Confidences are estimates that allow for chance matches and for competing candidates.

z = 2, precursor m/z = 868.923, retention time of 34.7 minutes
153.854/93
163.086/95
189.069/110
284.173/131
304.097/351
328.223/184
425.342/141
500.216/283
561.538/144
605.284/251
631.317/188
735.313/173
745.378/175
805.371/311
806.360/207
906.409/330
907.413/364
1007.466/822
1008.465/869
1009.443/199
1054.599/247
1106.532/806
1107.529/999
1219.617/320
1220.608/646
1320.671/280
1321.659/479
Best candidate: GMDITIVTTAESDAQGK (0.99)
PTMs: none
Theoretical neutral mass: 1735.8298 Da
Bond coverage: 9 of 16
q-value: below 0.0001
From protein: Large ribosomal subunit protein uL5 (rplE, A0A0D8FXN9)
Position in protein: 158-174
Taxon: Ferrimicrobium acidiphilum
Residues the ladder does not order: G1-M2, A10-E11, S12-K17
Assigned peaks: 189.069 is b2; 304.097 is b3; 328.223 is internal ITI; 500.216 is b5-18; 605.284 is y6; 631.317 is b6; 805.371 is y8; 906.409 is y9; 907.413 is y9+i; 1007.466 is y10; 1008.465 is y10+i; 1106.532 is y11; 1107.529 is y11+i; 1219.617 is y12; 1320.671 is y13

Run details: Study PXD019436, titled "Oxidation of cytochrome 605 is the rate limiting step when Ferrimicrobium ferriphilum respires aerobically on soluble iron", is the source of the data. Sample origin: Ferrimicrobium acidiphilum DSM 19497. Sample details: strain: DSM 19497; material: cells. Proteins were digested with trypsin. Recorded with HCD fragmentation (instrument: Orbitrap Fusion).